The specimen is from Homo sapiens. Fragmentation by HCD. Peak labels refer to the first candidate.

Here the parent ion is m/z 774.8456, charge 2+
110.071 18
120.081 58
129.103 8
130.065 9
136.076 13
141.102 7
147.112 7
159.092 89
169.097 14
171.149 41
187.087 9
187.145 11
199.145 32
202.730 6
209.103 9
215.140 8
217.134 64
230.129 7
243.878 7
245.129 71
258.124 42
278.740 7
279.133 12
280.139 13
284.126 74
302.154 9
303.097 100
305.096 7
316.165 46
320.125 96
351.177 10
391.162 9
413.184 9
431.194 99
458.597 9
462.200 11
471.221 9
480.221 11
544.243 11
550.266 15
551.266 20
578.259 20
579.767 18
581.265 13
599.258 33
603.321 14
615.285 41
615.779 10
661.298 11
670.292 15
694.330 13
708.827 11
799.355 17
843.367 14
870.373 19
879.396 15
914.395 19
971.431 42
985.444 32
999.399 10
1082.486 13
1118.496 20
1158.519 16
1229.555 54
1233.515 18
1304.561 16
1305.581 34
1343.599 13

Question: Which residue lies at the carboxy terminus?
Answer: D (aspartate).

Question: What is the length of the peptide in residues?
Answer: Peptide length = 14 residues.

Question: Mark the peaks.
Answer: 110.071 is immonium H; 120.081 is immonium F; 141.102 is internal PA-CO; 159.092 is immonium W; 169.097 is internal PA; 209.103 is internal AH; 217.134 is a2; 230.129 is internal AW-CO; 245.129 is b2; 258.124 is internal AW; 280.139 is internal AHA; 284.126 is internal PAD; 316.165 is b3; 320.125 is y2; 351.177 is internal AHAA; 391.162 is y3; 413.184 is b4-H2O; 431.194 is b4; 462.200 is y4; 544.243 is b10++; 550.266 is a5; 578.259 is b5; 579.767 is b11++; 599.258 is y5; 615.285 is b12++; 661.298 is b6-H2O; 670.292 is y6; 870.373 is y8; 879.396 is b8; 971.431 is y9; 1118.496 is y10; 1158.519 is b11; 1229.555 is b12; 1233.515 is y11; 1304.561 is y12

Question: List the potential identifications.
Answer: FPADFTAEAHAAWD, 99%

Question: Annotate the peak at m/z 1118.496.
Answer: m/z 1118.496, ion y10, the last 10 residues (FTAEAHAAWD), charge 1+.

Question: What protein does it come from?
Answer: Hemoglobin subunit zeta (HBZ, P02008), residues 114 to 127.

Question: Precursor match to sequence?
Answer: The m/z calculates to 774.8413, so the error is +5.5 ppm.

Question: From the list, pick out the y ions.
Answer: y2, y3, y4, y5, y6, y8, y9, y10, y11 and y12.